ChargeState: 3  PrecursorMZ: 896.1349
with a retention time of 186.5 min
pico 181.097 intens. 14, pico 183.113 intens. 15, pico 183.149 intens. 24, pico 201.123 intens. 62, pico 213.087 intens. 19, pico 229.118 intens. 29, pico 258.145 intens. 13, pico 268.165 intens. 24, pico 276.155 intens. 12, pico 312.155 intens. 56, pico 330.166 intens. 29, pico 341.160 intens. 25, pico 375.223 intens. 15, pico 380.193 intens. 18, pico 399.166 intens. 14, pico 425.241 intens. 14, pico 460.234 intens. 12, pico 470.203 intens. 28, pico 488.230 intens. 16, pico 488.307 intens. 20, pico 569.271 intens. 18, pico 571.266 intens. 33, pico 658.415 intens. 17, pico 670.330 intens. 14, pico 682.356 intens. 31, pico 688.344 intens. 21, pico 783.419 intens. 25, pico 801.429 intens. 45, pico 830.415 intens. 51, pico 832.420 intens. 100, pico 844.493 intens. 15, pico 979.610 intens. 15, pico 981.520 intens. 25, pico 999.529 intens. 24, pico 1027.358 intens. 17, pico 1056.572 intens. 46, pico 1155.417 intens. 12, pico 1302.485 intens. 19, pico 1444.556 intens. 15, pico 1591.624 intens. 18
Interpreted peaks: [(276.155, "y2 +EK"), (375.223, "y3 +V"), (488.307, "y4 +L"), (658.415, "y6 +AV"), (844.493, "y7 +W"), (1056.572, "y9 +PD"), (268.165, "b3 +LPG"), (801.429, "b7"), (999.529, "b9 +PT"), (258.145, "y2-H2O"), (783.419, "b7-H2O"), (981.520, "b9-H2O"), (183.149, "a2"), (341.160, "internal-PGW"), (399.166, "internal-PDW"), (470.203, "internal-PDWA"), (488.230, "internal-PGWF"), (569.271, "internal-PDWAV"), (682.356, "internal-PDWAVL"), (688.344, "internal-PGWFTV")]
First choice: LPGWFTVPTPLGSYNPDWAVLVEK 0.90
Calculated mass: 2685.3843 Da
Intensity explained: 45%
Order not shown by the fragments: L1-G3, W4-V7, P8-T9, P10-N15, P16-D17, A19-V20, E23-K24

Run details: Sample: Chlorobaculum tepidum TLS. Experimental condition: material: whole cell lysate; time: 20 hours post incubation. Protease for the digest: trypsin. Ions fragmented via HCD.